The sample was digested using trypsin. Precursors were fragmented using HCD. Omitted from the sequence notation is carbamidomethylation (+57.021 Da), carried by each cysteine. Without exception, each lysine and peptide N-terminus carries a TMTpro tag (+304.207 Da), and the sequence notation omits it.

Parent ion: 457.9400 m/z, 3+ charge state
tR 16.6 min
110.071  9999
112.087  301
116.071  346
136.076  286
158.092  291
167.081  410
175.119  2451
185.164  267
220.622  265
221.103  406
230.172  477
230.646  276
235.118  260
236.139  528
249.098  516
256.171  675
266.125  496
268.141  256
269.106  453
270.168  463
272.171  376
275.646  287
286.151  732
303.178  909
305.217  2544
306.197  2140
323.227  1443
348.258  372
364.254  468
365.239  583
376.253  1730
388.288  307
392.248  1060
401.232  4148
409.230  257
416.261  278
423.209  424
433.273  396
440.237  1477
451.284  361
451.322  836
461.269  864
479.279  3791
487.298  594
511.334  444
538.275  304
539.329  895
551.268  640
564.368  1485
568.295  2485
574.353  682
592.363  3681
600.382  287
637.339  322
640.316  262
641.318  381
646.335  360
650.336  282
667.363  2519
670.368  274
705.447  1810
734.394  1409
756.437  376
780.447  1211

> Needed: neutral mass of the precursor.
1370.798 Da, which is the difference m/z − 1.00728 multiplied by 3.

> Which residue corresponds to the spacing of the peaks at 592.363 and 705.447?
Gap: 113.084 | Match: leucine or isoleucine (L/I) | Residue mass: 113.084

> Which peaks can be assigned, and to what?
[(175.119, "y1 +R"), (303.178, "y2 +Q"), (440.237, "y3 +H"), (220.622, "y3++"), (568.295, "y4 +Q"), (667.363, "y5 +V"), (780.447, "y6 +L"), (392.248, "b1 +S"), (479.279, "b2 +S"), (592.363, "b3 +I"), (705.447, "b4 +L"), (158.092, "y1-NH3"), (286.151, "y2-NH3"), (423.209, "y3-NH3"), (551.268, "y4-NH3"), (650.336, "y5-NH3"), (461.269, "b2-H2O"), (574.353, "b3-H2O"), (364.254, "a1"), (451.284, "a2"), (564.368, "a3"), (266.125, "int. QH"), (110.071, "immonium H"), (112.087, "immonium R-NH3"), (305.217, "intact tag")]

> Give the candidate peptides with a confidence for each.
SSILVQHQR
Chance of being right: 99%

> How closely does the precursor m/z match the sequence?
Expected m/z 457.9391; deviation +2.0 ppm.

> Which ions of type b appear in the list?
b1, b2, b3 and b4.

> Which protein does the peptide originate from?
Zinc finger protein 24 (ZNF24, P17028), residues 291 to 299.